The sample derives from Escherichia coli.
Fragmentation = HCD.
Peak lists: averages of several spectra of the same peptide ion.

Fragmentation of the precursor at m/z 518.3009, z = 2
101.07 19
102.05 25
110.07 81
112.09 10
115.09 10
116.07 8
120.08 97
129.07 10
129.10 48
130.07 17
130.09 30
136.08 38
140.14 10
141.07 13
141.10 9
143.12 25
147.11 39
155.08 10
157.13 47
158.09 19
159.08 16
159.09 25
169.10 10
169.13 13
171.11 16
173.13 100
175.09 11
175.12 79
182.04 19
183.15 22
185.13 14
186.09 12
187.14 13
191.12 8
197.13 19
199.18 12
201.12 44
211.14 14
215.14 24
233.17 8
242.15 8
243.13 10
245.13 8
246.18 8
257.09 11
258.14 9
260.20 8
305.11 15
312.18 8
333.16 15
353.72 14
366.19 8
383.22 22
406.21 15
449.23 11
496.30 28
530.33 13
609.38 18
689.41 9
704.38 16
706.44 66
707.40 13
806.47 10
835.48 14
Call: SLEPLIAHR (99%)
PTMs: none
Formula: C46H78N14O13
Calculated mass: 1034.5873 Da
Protein match: Galactitol 1-phosphate 5-dehydrogenase (gatD, P0A9S3)
Position in protein: 312-320
Taxon: Escherichia coli
Order not shown by the fragments: S1-L2
Peak labels: 102.05 is imm E, 110.07 is imm H, 112.09 is imm R-NH3, 158.09 is y1-NH3, 173.13 is a2, 175.12 is y1, 201.12 is b2, 312.18 is y2, 353.72 is y6++, 366.19 is y3-NH3, 383.22 is y3, 496.30 is y4, 609.38 is y5, 689.41 is y6-NH3, 706.44 is y6, 835.48 is y7